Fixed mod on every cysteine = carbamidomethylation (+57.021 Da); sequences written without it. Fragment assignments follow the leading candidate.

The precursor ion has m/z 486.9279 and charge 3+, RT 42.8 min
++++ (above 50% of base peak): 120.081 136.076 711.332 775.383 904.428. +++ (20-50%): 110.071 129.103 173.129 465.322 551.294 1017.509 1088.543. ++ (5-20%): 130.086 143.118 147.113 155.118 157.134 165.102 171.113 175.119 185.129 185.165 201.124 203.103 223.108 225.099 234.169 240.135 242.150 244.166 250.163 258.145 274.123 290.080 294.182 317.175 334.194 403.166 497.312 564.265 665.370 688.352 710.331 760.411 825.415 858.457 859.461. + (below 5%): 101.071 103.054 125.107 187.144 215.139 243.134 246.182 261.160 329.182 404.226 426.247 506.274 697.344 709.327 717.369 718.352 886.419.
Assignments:
ion	m/z
imm. Q	101.071
imm. H	110.071
imm. F	120.081
internal GI-CO	143.118
internal IA-CO	157.134
internal GI	171.113
a2	173.129
y1	175.119
internal IA	185.129
b2	201.124
internal LE-CO	215.139
internal SH	225.099
b3-H2O	240.135
internal GIA	242.150
internal LE	243.134
b3	258.145
internal SGIA	329.182
y3	404.226
y4	551.294
y5	688.352
y6	775.383
y7-H2O	886.419
y7	904.428
y8	1017.509
y9	1088.543
Best match: LSGIALESHFQTR (confidence 99%)
Molecular formula: C64H103N19O20 | Calculated monoisotopic mass: 1457.7627 Da | Error: -0.6 ppm | Cleavages seen: 10 of 12 | Observed mass: 1457.762 Da

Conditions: The sample derives from Schistosoma mansoni. Cleavage enzyme: trypsin.